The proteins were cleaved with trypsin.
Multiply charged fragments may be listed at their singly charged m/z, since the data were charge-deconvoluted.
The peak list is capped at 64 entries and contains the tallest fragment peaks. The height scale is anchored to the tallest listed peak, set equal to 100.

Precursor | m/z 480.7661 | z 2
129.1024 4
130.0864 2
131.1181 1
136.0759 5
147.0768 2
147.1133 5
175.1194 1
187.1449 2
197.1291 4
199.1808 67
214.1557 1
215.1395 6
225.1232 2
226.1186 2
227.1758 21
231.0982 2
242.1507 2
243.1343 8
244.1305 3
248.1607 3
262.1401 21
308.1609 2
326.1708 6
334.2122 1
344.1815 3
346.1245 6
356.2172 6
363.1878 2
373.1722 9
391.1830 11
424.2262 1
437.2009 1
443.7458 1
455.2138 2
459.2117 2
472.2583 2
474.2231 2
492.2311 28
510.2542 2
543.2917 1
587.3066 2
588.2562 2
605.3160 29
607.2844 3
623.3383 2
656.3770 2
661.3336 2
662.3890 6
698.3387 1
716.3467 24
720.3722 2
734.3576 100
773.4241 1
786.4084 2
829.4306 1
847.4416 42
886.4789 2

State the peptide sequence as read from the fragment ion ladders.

The 2+ precursor ion, m/z 480.7661, has neutral mass 959.518 Da.

y ladder from the C-terminus, baseline water + proton = 19.018:
y1 147.1133: +128.0955 = K
y2 262.1401: +115.0268 = D
y3 391.1830: +129.0429 = E
y4 492.2311: +101.0481 = T
y5 605.3160: +113.0849 = L/I
y6 734.3576: +129.0416 = E
y7 847.4416: +113.0840 = L/I
Subtracting the last y ion from MH+: 113.08 = L/I

In the b series, reading runs from the N-terminus and begins at a proton (1.007):
b2 227.1758: +226.1685 = a mass that would fit L/I + L/I
b3 356.2172: +129.0414 = E

The matching peptide is LLELTEDK; 959.518 Da is its calculated mass. The masses do not tell L from I, so that choice is not read from the ladders.

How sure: 0.99
What each peak is:
* 734.3576 = y6
* 199.1808 = a2
* 847.4416 = y7
* 605.3160 = y5
* 492.2311 = y4
* 716.3467 = y6-H2O
* 227.1758 = b2
* 262.1401 = y2
* 391.1830 = y3
* 373.1722 = y3-H2O
* 243.1343 = internal-LE
* 326.1708 = internal-ELT-H2O
* 215.1395 = internal-LT
* 346.1245 = internal-TED
* 356.2172 = b3
* 147.1133 = y1
* 129.1024 = y1-H2O
* 197.1291 = internal-LT-H2O
* 344.1815 = internal-ELT
* 244.1305 = y2-H2O
* 225.1232 = internal-LE-H2O
* 459.2117 = internal-LTED
* 587.3066 = y5-H2O
* 130.0864 = y1-NH3
* 474.2231 = y4-H2O
* 472.2583 = p-NH3++
* 231.0982 = internal-TE
* 187.1449 = internal-LT-CO
* 424.2262 = y7++
* 829.4306 = y7-H2O